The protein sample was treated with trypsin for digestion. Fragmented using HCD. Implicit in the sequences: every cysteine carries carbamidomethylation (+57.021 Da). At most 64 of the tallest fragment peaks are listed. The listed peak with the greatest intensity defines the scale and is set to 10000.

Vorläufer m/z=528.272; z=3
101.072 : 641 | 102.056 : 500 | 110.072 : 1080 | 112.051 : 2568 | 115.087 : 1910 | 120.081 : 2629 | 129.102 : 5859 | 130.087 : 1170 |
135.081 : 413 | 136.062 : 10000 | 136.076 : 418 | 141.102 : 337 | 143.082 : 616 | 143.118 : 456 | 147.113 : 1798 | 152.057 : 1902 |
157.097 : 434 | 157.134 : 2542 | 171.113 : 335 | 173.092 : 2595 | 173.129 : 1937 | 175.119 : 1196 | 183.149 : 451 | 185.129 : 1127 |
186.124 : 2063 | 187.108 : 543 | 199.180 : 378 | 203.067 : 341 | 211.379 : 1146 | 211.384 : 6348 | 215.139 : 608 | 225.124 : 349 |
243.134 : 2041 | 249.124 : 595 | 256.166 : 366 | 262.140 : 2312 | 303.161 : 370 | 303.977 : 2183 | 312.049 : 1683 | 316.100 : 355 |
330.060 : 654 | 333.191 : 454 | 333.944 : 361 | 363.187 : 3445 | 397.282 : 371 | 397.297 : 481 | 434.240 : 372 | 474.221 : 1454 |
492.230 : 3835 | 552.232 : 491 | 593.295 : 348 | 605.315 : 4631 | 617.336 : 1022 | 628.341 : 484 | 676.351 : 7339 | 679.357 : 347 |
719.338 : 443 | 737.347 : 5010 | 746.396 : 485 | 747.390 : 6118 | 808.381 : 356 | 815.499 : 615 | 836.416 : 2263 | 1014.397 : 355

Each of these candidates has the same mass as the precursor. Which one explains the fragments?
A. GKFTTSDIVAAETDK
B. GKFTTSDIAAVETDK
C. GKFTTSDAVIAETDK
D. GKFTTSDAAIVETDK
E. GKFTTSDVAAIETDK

Chosen: E (GKFTTSDVAAIETDK).

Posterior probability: 99%
Marked peaks: 102.056 imm E; 115.087 int. AA-CO; 120.081 imm F; 129.102 y1-H2O; 130.087 y1-NH3; 143.082 int. AA; 143.118 int. VA-CO; 147.113 y1; 157.134 int. AI-CO; 171.113 int. VA; 173.092 y3-H2O++; 185.129 int. AI; 186.124 b2; 203.067 int. SD; 215.139 int. IE-CO; 225.124 int. IE-H2O; 243.134 int. IE; 249.124 int. FT; 256.166 int. AAI; 262.140 y2; 303.161 y5++; 333.191 b3; 363.187 y3; 434.240 b4; 474.221 y4-H2O; 492.230 y4; 605.315 y5; 676.351 y6; 719.338 b7-H2O; 737.347 b7; 747.390 y7; 836.416 b8